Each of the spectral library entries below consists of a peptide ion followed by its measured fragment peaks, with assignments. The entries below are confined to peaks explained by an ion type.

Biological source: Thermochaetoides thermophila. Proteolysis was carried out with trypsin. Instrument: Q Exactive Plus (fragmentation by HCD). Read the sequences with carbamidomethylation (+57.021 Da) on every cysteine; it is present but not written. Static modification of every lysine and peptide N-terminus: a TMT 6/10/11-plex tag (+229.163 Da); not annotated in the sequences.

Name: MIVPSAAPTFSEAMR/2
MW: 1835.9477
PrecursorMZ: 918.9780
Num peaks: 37
120.080 2 imm. F
158.092 2 y1-NH3
175.118 9 y1
199.107 1 PT internal
230.170 25 tag ion
289.133 2 y2-NH3
327.166 2 PSAA internal
333.214 12 a1
360.169 2 y3-NH3
361.209 42 b1
377.195 6 y3
446.298 12 a2
474.293 65 b2
545.367 8 a3
562.250 1 PTFSE internal
573.362 60 b3
593.269 1 y5
633.287 2 PTFSEA internal
740.341 2 y6
757.446 3 b5
800.488 1 a6
828.484 7 b6
899.521 15 b7
909.973 3 prec-H2O^2
910.476 4 prec-H2O^2 iso1
921.410 3 y8-NH3
938.438 12 y8
1009.474 6 y9
1080.512 4 y10
1097.619 1 b9
1167.543 6 y11
1246.583 5 y12-H2O
1264.596 100 y12
1345.655 1 y13-H2O
1363.664 25 y13
1460.756 1 b12
1476.748 13 y14
Confidence: firm, 99%

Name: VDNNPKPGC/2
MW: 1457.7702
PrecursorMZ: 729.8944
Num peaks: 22
230.170 60 tag ion
301.243 17 a1
329.237 18 b1
333.122 21 y3
444.264 38 b2
455.316 8 PK internal
555.320 12 b6-NH3^2
558.307 16 b3
563.833 100 b6^2
640.867 12 b8^2
644.354 16 a4
672.349 46 b4
683.402 10 NNPK internal
690.378 9 y4
721.377 46 prec-NH3^2
769.403 9 b5
787.432 60 y5
901.473 7 y6
1015.517 21 y7
1098.664 7 a6
1126.656 16 b6
1130.541 20 y8
Confidence: firm, 99%